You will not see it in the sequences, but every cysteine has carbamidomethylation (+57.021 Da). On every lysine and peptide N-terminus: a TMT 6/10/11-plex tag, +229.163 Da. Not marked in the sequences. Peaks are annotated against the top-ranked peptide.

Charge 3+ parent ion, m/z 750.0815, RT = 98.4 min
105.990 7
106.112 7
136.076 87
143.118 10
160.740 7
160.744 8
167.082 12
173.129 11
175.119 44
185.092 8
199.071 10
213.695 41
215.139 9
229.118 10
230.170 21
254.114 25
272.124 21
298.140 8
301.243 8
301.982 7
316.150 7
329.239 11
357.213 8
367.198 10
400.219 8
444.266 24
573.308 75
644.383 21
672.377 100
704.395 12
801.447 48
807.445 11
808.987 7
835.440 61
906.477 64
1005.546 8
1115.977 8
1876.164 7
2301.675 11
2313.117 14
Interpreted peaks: y1 (175.119), y6 (704.395), y7 (801.447), b1 (329.239), b2 (444.266), b3 (573.308), b4 (672.377), b5 (835.440), b6 (906.477), b7 (1005.546), y3-NH3 (400.219), a1 (301.243), a4 (644.383), a5 (807.445), int. PS-H2O (167.082), int. PS (185.092), int. EV (229.118), int. PSS-H2O (254.114), int. PSS (272.124), int. VES-H2O (298.140), int. VES (316.150), imm(Y) (136.076), tag ion (230.170)
Peptide: VDEVYAVESLIPSSLLER - confident
Modifications: only the fixed ones
Formula: C98[13C]4H167N22[15N]O33
Monoisotopic mass: 2247.2201 Da
Taxon: Drosophila melanogaster
Measured neutral mass: 2247.223 Da

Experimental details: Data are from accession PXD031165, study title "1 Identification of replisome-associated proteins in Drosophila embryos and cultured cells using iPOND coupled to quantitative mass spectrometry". The sample originates from Drosophila melanogaster. Conditions of this sample: material: whole embryos; time: 3-5 h after egg laying (post-MZT); extract: iPOND streptavidin pull-down of EdU-labelled nascent chromatin; multiplexed conditions: EdU pulse and thymidine chase replicates. The sample was digested using trypsin. Fragmentation was done with HCD.